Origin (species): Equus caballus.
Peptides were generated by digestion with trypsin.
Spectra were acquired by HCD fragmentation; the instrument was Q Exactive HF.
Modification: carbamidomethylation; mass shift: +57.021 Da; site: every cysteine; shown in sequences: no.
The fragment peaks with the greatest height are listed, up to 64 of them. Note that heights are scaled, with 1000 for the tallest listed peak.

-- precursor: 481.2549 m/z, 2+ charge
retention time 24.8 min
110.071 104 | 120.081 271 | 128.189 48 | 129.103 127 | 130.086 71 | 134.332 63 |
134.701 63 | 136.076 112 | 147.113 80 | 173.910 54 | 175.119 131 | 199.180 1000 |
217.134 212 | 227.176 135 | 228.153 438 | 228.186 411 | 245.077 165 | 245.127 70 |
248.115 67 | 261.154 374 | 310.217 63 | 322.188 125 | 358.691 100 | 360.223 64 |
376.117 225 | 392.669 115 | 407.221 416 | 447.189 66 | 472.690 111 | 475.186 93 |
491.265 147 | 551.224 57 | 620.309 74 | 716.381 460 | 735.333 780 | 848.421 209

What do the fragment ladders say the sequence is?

In neutral form, the 2+ precursor at m/z 481.2549 has a mass of 960.495 Da.

y series, reading in from the C-terminus, initial value water plus a proton (19.018):
y1 147.113: +128.095 = K
y2 261.154: +114.041 = N
y3 360.223: +99.069 = V
y4 491.265: +131.042 = M
y5 620.309: +129.044 = E
y6 735.333: +115.024 = D
y7 848.421: +113.088 = L/I
MH+ exceeds the last y ion by 113.08, corresponding to L/I

The matching sequence is LIDEMVNK, which has a calculated mass of 960.495 Da. The masses do not tell L from I, so that choice is not read from the ladders.

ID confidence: very high, 99%
Matched peaks:
129.10 y1-H2O
130.09 y1-NH3
147.11 y1
199.18 a2
227.18 b2
245.08 internal DE
261.15 y2
360.22 y3
376.12 internal DEM
475.19 internal DEMV
491.27 y4
620.31 y5
735.33 y6
848.42 y7